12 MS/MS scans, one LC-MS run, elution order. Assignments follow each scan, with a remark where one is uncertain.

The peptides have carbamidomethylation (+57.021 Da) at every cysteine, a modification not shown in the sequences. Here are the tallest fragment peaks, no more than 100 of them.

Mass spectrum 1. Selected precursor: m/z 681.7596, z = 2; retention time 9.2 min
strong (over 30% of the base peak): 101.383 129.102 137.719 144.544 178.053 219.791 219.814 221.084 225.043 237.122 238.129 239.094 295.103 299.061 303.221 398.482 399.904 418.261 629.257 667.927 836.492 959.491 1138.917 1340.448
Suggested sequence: KHEDDDDNDIM[+15.9949]
How sure: 0.60
Other candidates: other (0.40)
Peak identities: none made

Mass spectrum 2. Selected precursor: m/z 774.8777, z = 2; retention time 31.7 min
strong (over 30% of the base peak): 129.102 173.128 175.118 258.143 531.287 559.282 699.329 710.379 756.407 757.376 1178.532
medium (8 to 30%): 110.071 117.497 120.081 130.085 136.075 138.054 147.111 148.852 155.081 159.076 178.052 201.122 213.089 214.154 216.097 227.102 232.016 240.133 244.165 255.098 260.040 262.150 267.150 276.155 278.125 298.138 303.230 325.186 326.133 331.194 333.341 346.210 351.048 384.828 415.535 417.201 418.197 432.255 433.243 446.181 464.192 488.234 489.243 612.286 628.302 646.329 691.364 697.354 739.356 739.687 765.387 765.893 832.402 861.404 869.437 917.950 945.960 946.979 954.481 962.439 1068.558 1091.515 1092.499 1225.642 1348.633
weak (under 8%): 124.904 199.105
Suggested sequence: SIGLDTTSSQPAESR
How sure: 0.99
Other candidates: none close
PTMs: none | Chemical formula: C62H105N19O27 | Intensity explained: 28% | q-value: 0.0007 | Protein: Raftlin-2 (RFTN2, Q52LD8)
Peak identities:
175.118: y1
262.150: y2
559.282: y5
861.404: y8
962.439: y9
1178.532: y11
1348.633: y13
201.122: b2
258.143: b3
240.133: b3-H2O
757.376: b8-H2O
173.128: a2
298.138: internal PAE

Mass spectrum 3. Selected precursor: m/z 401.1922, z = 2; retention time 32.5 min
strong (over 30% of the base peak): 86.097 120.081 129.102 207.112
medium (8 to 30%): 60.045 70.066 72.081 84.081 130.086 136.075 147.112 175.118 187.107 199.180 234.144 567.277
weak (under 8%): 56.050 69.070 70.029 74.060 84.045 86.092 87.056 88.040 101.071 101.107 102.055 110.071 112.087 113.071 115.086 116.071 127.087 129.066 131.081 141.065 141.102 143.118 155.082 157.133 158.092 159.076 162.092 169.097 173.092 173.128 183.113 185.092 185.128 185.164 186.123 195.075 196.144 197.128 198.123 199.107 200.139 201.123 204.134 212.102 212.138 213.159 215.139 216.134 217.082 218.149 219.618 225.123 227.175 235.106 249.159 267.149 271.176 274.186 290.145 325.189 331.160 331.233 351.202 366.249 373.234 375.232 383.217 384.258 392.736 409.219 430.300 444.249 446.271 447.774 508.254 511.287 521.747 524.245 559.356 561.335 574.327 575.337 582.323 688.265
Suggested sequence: SFSEFGK
How sure: 0.95
Other candidates: none close
PTMs: none | Chemical formula: C37H52N8O12 | Intensity explained: 34% | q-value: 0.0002 | Protein: Heterogeneous nuclear ribonucleoprotein R (HNRNPR, O43390)
Peak identities:
147.112: y1
204.134: y2
351.202: y3
567.277: y5
235.106: b2
129.102: y1-H2O
130.086: y1-NH3
186.123: y2-H2O
187.107: y2-NH3
60.045: a1
207.112: a2
84.045: E-H2O immonium
84.081: K-NH3 immonium
101.107: K immonium
102.055: E immonium
120.081: F immonium

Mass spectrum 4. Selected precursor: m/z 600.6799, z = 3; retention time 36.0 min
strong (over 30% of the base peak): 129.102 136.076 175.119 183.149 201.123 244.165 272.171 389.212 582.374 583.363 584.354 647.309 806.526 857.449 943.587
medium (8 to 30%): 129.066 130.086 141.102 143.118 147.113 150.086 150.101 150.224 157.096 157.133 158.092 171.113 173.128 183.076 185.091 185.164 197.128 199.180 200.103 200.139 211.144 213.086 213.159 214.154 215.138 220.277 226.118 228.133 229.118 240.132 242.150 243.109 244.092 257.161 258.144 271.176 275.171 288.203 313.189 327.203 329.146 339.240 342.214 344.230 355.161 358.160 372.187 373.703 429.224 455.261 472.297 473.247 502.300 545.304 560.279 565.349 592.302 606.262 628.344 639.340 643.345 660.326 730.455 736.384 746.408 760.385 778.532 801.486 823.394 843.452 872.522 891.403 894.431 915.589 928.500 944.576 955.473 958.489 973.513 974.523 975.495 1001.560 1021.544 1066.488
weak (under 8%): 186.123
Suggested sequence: LVQRPVIHPLSSPSNR
How sure: 0.99
Other candidates: none close
PTMs: none | Chemical formula: C79H134N26O22 | Intensity explained: 24% | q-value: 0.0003 | Protein: Cytosolic arginine sensor for mTORC1 subunit 2 (CASTOR2, A6NHX0)
Peak identities:
175.119: y1
473.247: y4
560.279: y5
647.309: y6
760.385: y7
857.449: y8
429.224: y8 2+
213.159: b2
806.526: b7
943.587: b8
472.297: b8 2+
158.092: y1-NH3
372.187: y7-NH3 2+
643.345: y12-H2O 2+
185.164: a2
778.532: a7
915.589: a8

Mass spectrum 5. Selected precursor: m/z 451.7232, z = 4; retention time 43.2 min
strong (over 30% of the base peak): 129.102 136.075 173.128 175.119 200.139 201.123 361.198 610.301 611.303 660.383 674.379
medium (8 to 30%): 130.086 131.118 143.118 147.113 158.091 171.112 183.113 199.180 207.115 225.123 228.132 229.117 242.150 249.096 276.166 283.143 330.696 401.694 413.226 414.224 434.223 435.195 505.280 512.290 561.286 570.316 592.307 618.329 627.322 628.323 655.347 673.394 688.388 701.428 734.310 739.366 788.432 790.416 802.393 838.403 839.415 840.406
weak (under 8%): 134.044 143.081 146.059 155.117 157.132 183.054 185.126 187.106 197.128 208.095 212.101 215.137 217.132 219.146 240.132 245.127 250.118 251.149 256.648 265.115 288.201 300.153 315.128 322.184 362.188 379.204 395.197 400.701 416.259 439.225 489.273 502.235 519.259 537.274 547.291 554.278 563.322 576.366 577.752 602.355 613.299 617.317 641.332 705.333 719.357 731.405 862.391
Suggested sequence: QHLASIYEKEEDWR
How sure: 0.98
Other candidates: none close
PTMs: none | Chemical formula: C80H118N22O26 | Intensity explained: 16% | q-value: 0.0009 | Protein: COP9 signalosome complex subunit 4 (COPS4, Q9BT78)
Peak identities:
175.119: y1
361.198: y2
734.310: y5
862.391: y6
577.752: y8 2+
838.403: y13 2+
379.204: b3
537.274: b5
158.091: y1-NH3
249.096: b2-NH3
362.188: b3-NH3
519.259: b5-H2O
136.075: Y immonium

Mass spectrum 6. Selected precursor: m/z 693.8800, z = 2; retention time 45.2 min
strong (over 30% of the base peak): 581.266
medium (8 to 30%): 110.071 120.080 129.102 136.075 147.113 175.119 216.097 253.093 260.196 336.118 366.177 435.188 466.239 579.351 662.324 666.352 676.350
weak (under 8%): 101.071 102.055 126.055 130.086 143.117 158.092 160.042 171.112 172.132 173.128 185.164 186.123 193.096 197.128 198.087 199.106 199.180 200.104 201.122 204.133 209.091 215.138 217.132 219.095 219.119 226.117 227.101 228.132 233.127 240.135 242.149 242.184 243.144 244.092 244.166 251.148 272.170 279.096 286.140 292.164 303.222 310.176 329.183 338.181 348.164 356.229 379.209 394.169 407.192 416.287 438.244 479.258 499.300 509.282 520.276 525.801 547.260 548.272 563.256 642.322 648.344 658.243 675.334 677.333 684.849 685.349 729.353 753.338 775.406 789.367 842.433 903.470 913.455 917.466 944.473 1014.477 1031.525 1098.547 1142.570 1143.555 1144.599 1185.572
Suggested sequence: NKLQQLPADFGR
How sure: 0.90
Other candidates: none close
PTMs: none | Chemical formula: C61H99N19O18 | Intensity explained: 13% | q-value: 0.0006 | Protein: Leucine-rich repeat-containing protein 59 (LRRC59, Q96AG4)
Peak identities:
175.119: y1
379.209: y3
662.324: y6
775.406: y7
903.470: y8
1031.525: y9
1144.599: y10
243.144: b2
356.229: b3
158.092: y1-NH3
547.260: y5-H2O
226.117: b2-NH3
101.071: Q immonium
120.080: F immonium

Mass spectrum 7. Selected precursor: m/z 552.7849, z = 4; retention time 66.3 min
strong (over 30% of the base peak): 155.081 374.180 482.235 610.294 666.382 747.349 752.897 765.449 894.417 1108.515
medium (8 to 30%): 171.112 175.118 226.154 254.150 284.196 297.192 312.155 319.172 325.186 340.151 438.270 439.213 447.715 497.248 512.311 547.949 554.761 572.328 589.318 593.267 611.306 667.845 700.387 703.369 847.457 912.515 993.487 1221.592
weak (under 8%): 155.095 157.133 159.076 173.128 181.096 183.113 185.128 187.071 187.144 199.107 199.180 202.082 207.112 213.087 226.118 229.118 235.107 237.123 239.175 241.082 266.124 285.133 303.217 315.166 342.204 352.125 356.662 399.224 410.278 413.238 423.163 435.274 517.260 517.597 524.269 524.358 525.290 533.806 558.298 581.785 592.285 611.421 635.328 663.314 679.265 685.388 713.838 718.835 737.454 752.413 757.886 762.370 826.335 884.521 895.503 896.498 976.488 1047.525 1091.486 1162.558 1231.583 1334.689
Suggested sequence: LKGTVGEPTYDAEFQHFLR
How sure: 0.90
Other candidates: none close
PTMs: none | Chemical formula: C101H150N26O30 | Intensity explained: 9% | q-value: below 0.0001 | Protein: Cytoplasmic dynein 1 heavy chain 1 (DYNC1H1, Q14204)
Peak identities:
175.118: y1
435.274: y3
572.328: y4
700.387: y5
847.457: y6
976.488: y7
1047.525: y8
524.269: y8 2+
1162.558: y9
581.785: y9 2+
663.314: y10 2+
713.838: y11 2+
762.370: y12 2+
685.388: b7

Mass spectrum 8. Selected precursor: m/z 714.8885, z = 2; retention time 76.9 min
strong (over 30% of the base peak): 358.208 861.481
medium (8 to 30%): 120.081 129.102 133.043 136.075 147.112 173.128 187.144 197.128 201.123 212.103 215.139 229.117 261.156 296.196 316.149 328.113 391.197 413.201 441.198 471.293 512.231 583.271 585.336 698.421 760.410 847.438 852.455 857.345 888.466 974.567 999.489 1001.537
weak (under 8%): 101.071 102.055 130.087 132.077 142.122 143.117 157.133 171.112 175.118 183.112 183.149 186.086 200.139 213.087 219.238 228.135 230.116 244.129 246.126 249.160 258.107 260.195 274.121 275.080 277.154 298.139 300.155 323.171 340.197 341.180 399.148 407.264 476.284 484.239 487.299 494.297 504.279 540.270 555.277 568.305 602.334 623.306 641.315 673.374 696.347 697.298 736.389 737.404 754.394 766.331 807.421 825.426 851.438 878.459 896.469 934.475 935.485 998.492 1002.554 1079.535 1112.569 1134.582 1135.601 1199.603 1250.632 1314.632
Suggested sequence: GLEQLQSAWAGLR
How sure: 0.90
Other candidates: none close
PTMs: none | Chemical formula: C63H101N19O19 | Intensity explained: 8% | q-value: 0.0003 | Protein: Spectrin beta chain, non-erythrocytic 4 (SPTBN4, Q9H254)
Peak identities:
175.118: y1
602.334: y5
673.374: y6
760.410: y7
888.466: y8
1001.537: y9
171.112: b2
300.155: b3
1112.569: y10-NH3
143.117: a2
101.071: Q immonium
102.055: E immonium
Likely also present: LTVPDDIAANCIYLNIPNK, charge 3, m/z 715.37; its peaks: y1 147.112, b2 215.139, y2 261.156, y3 358.208, y4 471.293, y5 585.336, y6 698.421, b7 754.394, b8 825.426, y7 861.481, b9 896.469, y8 974.567

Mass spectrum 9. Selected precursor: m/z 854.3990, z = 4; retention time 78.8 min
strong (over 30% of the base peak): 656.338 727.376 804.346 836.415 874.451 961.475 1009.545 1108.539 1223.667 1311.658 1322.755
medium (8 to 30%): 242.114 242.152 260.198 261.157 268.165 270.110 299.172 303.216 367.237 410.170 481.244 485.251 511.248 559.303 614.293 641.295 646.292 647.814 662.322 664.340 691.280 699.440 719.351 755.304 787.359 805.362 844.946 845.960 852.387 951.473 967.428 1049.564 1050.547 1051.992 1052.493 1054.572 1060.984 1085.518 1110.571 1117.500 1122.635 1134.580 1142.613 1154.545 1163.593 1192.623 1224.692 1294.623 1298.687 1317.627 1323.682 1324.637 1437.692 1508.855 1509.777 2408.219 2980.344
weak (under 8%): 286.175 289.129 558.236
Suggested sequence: SACKEDIPSEKSEEITTGSAWFSFLESHNK
How sure: 0.90
Other candidates: none close
PTMs: only the fixed ones | Chemical formula: C148H224N38O53S | Intensity explained: 33% | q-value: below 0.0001 | Protein: Astrocytic phosphoprotein PEA-15 (PEA15, Q15121)
Peak identities:
261.157: y2
485.251: y4
614.293: y5
727.376: y6
874.451: y7
961.475: y8
481.244: y8 2+
1108.539: y9
1294.623: y10
647.814: y10 2+
1085.518: y19 2+
691.280: b6
804.346: b7
1117.500: b10
852.387: b15 2+
1060.984: b20 2+
558.236: b5-H2O
1051.992: b20-H2O 2+
1052.493: b20-NH3 2+
Likely also present: KASVVTLPVYLNFTR, charge 2, m/z 854.49; its peaks: b7 699.440, y8 1009.545, y9 1122.635, y11 1322.755, y13 1508.855

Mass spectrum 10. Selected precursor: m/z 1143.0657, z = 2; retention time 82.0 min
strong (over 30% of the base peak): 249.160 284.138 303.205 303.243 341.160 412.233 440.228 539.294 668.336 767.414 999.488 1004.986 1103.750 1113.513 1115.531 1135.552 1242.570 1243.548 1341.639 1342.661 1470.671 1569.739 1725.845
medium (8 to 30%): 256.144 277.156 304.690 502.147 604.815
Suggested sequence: LYPWGVVEVENPEHNDFLK
How sure: 0.90
Other candidates: none close
PTMs: none | Chemical formula: C107H153N25O31 | Intensity explained: 68% | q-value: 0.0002 | Protein: Septin-2 (SEPTIN2, Q15019)
Peak identities:
999.488: y8
1113.513: y9
1242.570: y10
1341.639: y11
1470.671: y12
1569.739: y13
1725.845: y15
1004.986: y17 2+
277.156: b2
249.160: a2
256.144: internal PW-CO
284.138: internal PW
341.160: internal PWG
440.228: internal PWGV
539.294: internal PWGVV
668.336: internal PWGVVE

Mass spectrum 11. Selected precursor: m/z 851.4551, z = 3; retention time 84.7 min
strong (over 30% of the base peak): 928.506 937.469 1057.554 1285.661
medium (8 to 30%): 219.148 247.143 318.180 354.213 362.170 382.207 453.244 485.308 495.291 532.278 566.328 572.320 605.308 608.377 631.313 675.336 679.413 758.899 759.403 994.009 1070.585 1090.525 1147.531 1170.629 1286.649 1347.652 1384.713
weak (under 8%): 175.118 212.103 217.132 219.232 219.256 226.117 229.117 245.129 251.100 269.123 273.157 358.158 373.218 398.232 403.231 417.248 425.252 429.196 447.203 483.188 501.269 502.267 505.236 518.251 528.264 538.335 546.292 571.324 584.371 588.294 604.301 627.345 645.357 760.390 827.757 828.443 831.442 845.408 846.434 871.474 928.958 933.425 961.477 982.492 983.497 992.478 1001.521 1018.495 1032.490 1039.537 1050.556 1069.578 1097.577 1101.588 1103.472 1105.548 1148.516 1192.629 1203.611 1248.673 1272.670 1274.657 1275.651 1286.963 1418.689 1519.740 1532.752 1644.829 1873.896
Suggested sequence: APGGGLILPGSLTASLECVKEETPR
How sure: 0.99
Other candidates: none close
PTMs: only the fixed ones | Chemical formula: C110H186N30O37S | Intensity explained: 27% | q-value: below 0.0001 | Protein: APC membrane recruitment protein 2 (AMER2, Q8N7J2)
Peak identities:
175.118: y1
373.218: y3
502.267: y4
759.403: y6
1018.495: y8
1147.531: y9
1347.652: y11
1418.689: y12
1519.740: y13
937.469: y17 2+
994.009: y18 2+
1050.556: y19 2+
1192.629: y23 2+
226.117: b3
453.244: b6
566.328: b7
679.413: b8
928.958: y17-NH3 2+
425.252: a6
538.335: a7
212.103: internal PGG
269.123: internal PGGG
382.207: internal PGGGL
495.291: internal PGGGLI

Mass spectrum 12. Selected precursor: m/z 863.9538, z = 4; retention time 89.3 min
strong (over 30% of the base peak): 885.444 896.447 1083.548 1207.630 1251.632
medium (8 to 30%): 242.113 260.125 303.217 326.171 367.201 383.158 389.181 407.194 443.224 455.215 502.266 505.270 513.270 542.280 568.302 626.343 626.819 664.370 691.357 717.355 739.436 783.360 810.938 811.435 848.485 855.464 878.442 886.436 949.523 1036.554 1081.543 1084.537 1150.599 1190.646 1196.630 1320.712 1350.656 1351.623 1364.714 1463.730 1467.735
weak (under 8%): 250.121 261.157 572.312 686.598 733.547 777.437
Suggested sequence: HGLSSVDSLPLDELPSTVQLLPAPTPAPDSTAAR
How sure: 0.90
Other candidates: none close
PTMs: none | Chemical formula: C151H246N40O52 | Intensity explained: 52% | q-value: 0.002 | Protein: Proline-rich transmembrane protein 3 (PRRT3, Q5FWE3)
Peak identities:
505.270: y5
717.355: y7
885.444: y9
443.224: y9 2+
1083.548: y11
542.280: y11 2+
1251.632: y13
1364.714: y14
783.360: b8
896.447: b9
1350.656: b13
1463.730: b14
878.442: b9-H2O
242.113: internal STA-H2O
260.125: internal STA
326.171: internal PLD
455.215: internal PLDE
513.270: internal PSTVQ

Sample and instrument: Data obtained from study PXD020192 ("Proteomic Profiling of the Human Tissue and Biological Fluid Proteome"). The sample was prepared from Homo sapiens. Label-free LC-MS/MS profiling of the normal human proteome across histologically normal tissues and organs collected at autopsy, combined with biological fluid data from healthy individuals. Tissues were pooled by tissue type and processed in duplicate; the runs here cover two brain regions. Sample conditions: material: frontal cortex; clinical group: normal. enzyme=trypsin. Peptides were fragmented with HCD and the spectra were recorded on Q Exactive HF.